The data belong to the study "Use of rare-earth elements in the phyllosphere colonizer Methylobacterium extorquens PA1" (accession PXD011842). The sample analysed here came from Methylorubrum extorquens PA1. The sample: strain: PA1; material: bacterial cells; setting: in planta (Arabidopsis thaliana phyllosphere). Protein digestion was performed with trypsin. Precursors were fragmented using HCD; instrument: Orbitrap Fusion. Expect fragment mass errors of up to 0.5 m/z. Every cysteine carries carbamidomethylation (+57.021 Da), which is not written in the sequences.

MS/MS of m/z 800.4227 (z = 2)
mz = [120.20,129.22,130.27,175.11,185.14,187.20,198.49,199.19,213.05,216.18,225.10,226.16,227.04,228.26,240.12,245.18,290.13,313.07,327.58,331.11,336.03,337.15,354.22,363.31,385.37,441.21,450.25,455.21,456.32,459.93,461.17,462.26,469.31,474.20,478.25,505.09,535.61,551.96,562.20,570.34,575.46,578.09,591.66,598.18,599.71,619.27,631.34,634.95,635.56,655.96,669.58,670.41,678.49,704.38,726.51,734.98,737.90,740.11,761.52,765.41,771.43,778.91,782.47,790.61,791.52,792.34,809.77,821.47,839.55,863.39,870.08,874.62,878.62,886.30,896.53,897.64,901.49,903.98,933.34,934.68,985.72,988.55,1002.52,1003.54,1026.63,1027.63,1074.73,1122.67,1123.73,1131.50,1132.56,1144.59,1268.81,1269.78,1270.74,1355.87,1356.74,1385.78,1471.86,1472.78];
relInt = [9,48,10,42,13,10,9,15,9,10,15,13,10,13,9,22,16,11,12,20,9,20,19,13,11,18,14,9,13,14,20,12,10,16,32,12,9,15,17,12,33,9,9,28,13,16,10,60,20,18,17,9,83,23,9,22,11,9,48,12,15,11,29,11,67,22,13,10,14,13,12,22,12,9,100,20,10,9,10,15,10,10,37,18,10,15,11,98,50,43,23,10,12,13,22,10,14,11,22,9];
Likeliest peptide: KSDFPEPETLPAIR
P(correct): 99%
PTMs: none; Calculated monoisotopic mass: 1598.8304 Da; Mass error: +0.3 ppm; Cleavages seen: 9 of 13; Order taken from the database: P7-E8, T9-L10, P11-I13
Explained peaks:
120.20: imm. F
175.11: y1
199.19: b2-NH3
216.18: b2
331.11: b3
450.25: a4
456.32: y4
461.17: b4-NH3
478.25: b4
575.46: b5
635.56: y11++
670.41: y6
704.38: b6
782.47: y7-NH3
791.52: prec-H2O++
896.53: y8
897.64: y8 M+1
1122.67: y10
1123.73: y10 M+1
1144.59: b10
1269.78: y11
1471.86: y13
1472.78: y13 M+1